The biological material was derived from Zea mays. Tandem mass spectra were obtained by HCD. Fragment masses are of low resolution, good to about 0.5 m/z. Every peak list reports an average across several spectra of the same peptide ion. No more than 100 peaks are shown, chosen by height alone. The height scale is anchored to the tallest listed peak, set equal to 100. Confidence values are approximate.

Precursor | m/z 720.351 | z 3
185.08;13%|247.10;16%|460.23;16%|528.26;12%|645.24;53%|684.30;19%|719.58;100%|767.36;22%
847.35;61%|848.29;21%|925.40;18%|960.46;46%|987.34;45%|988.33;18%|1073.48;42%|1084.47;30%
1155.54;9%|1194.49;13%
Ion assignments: 460.23 y4; 528.26 y10-H2O^2+; 645.24 y6 or b6; 847.35 y8; 848.29 y8 isotope; 960.46 y9; 987.34 b9; 988.33 b9 isotope; 1073.48 y10; 1155.54 y11-NH3
Call: HSESGM(ox)VDQVLLTTNADGLR, 90%
Modifications: oxidation on M6
Calculated mass: 2158.0324 Da
Intensity explained: 58%
Cleavages seen: 5 of 19